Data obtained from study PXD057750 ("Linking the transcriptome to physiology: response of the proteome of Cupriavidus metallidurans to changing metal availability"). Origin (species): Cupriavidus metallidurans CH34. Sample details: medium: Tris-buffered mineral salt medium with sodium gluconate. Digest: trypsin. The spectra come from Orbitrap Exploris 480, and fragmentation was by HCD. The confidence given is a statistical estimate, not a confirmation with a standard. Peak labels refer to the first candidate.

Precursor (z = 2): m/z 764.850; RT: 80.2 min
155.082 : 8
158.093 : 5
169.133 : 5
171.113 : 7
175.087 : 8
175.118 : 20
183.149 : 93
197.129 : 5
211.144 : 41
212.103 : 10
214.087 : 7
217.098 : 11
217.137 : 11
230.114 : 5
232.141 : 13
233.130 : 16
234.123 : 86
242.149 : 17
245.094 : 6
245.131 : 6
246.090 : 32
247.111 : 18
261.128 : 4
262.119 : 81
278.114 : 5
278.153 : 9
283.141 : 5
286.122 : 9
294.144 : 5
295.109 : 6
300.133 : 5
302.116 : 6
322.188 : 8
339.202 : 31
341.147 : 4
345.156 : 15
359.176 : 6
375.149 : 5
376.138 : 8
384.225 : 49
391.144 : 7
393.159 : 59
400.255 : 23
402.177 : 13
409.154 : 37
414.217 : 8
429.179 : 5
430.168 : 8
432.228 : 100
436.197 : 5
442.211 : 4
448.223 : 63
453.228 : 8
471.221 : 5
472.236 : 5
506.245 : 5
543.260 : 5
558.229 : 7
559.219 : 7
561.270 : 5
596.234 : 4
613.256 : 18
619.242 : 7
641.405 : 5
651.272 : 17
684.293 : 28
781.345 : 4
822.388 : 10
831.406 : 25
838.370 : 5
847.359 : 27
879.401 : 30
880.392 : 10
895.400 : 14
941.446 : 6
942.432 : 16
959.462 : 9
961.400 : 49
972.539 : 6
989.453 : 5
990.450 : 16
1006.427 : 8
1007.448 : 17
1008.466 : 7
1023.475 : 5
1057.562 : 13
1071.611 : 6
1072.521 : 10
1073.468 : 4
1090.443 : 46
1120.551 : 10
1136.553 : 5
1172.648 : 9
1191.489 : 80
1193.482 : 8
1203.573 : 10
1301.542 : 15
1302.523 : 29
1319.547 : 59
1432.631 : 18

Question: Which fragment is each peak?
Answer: 278.153 -> y(2) +MK | 432.228 -> y(4) +PG | 561.270 -> y(5) +E | 822.388 -> y(8) +GGF | 879.401 -> y(9) +G | 1120.551 -> y(11) +IQ | 262.119 -> b(2) +NF | 409.154 -> b(3) +M[+15.9949] | 261.128 -> y(2)-NH3 | 414.217 -> y(4)-H2O | 543.260 -> y(5)-H2O | 989.453 -> y(10)-H2O | 245.094 -> b(2)-NH3 | 345.156 -> b(3)-CH4SO | 391.144 -> b(3)-H2O | 234.123 -> a(2) | 286.122 -> internal PGM

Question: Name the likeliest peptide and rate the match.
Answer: NFM[+15.9949]IQGGGFEPGMK
Confidence in the match: secure

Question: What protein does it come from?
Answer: Peptidyl-prolyl cis-trans isomerase (ppiB, Q1LPF8), residues 49 to 62.